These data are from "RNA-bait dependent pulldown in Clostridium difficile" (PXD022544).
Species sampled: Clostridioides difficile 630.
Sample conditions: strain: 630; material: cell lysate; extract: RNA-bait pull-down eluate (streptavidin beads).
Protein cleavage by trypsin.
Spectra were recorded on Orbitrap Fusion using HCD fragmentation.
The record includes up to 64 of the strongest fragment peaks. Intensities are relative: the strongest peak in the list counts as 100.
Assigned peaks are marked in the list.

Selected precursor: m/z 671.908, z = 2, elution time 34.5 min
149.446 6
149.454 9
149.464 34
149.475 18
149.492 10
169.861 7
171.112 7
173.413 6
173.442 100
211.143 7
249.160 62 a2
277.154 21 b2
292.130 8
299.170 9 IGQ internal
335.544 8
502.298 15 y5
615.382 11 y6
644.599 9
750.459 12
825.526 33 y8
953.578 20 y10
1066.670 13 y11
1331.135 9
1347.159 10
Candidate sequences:
* YIIGAPLIGQIGK: 90%
Elemental formula: C64H107N15O16
Monoisotopic mass: 1341.8020 Da
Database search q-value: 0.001
Stretches of unproven order: Y1-I2, G4-A5, P6-L7, G9-K13